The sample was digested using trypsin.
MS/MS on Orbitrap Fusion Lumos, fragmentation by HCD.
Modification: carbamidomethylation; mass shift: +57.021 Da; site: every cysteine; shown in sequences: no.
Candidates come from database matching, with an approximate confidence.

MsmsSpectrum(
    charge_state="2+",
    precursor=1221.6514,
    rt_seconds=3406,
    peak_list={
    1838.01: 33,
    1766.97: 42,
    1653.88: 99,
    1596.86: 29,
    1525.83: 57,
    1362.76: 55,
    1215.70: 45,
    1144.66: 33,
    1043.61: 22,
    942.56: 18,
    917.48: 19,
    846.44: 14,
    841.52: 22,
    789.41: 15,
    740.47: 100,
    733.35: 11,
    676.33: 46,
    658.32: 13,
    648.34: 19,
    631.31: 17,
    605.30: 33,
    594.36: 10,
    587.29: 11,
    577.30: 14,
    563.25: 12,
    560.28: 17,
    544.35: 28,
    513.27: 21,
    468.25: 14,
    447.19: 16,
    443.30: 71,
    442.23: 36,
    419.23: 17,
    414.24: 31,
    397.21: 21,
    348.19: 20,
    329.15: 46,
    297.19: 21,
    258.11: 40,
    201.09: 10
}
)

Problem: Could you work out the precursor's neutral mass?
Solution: The neutral mass is 2441.288 Da, from (m/z − 1.00728) × 2.

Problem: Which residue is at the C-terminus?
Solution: That is lysine (K).

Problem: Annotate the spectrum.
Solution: internal EA = 201.09, b3 = 258.11, internal PAK = 297.19, b4 = 329.15, internal ALY = 348.19, a5 = 414.24, internal ALYA = 419.23, b5 = 442.23, y4 = 443.30, y5 = 544.35, a6 = 577.30, b6-H2O = 587.29, internal PVTPAK = 594.36, b6 = 605.30, a7 = 648.34, b7-H2O = 658.32, b7 = 676.33, y7 = 740.47, b8 = 789.41, y8 = 841.52, b9 = 846.44, b10 = 917.48, y9 = 942.56, y10 = 1043.61, y11 = 1144.66, y12 = 1215.70, y13 = 1362.76, y14 = 1525.83, y15 = 1596.86, y16 = 1653.88, y17 = 1766.97, y18 = 1838.01

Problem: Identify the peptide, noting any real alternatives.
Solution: AGEALYALGAYFATTTTPVTPAKK 0.99

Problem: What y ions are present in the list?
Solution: y4, y5, y7, y8, y9, y10, y11, y12, y13, y14, y15, y16, y17 and y18.

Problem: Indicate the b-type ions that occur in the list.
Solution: b3, b4, b5, b6, b7, b8, b9 and b10.